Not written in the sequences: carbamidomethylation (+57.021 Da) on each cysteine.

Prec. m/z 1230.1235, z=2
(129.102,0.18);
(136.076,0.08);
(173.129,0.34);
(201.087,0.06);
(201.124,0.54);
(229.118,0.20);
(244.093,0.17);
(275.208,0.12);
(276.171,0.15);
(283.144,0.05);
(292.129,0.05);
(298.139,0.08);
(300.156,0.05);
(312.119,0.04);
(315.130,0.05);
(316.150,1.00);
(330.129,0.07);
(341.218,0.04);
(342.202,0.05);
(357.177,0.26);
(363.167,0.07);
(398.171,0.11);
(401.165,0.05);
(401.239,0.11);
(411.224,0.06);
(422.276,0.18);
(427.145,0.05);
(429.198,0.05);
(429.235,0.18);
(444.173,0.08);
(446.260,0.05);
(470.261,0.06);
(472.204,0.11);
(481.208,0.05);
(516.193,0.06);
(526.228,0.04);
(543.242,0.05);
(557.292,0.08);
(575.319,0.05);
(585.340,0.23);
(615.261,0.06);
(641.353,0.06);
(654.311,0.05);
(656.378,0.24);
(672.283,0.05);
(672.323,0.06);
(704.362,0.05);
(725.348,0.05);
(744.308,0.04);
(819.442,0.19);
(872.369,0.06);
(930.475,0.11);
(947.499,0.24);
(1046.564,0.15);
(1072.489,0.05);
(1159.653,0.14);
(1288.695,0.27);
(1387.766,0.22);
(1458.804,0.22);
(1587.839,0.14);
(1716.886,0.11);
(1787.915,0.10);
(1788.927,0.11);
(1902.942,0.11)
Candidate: TVDLQDAEEAVELVQYAYFKK, 99%
Modifications: none
Calculated monoisotopic mass: 2458.2268 Da
Precursor mass error: +2.3 ppm
Share of listed intensity explained: 92%
Protein match: DNA replication licensing factor MCM3 (MCM3, P25205)
Measured neutral mass: 2458.232 Da
Ions assigned: b3 (316.150), b2 (201.124), a2 (173.129), y10 (1288.695), internal DLQ (357.177), y5 (656.378), y7 (947.499), y4 (585.340), y11 (1387.766), y12 (1458.804), internal DL (229.118), y6 (819.442), y3 (422.276), b4 (429.235), y1-H2O (129.102), internal QD (244.093), internal FK (276.171), y8 (1046.564), y13 (1587.839), y9 (1159.653), y2 (275.208), y15 isotope (1788.927), y7-NH3 (930.475), internal DLQD (472.204), y14 (1716.886), y16 (1902.942), internal YAY (398.171), a4 (401.239), y15 (1787.915), internal QDAE (444.173), b5 (557.292), immonium Y (136.076), b3-H2O (298.139), internal QYA (363.167), internal AEE (330.129), internal AE (201.087), b6 (672.323), internal ELVQ (470.261), b4-H2O (411.224), internal QDA (315.130), internal VEL (342.202), b10 (1072.489), internal EEAV (429.198), internal AEEA (401.165), b7-H2O (725.348), internal EAV (300.156), internal QY (292.129), b6-H2O (654.311), internal AEE-H2O (312.119), internal QYAY (526.228), internal LVQ (341.218)

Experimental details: Source species: Homo sapiens. Sample conditions: clinical group: histologically normal; time: fetal; material: ovary; extract: basic reversed-phase peptide fractionation; method: basic reversed-phase fractionation, LTQ Orbitrap Elite; fraction: 22. Digested with trypsin. Method used for fragmentation: HCD.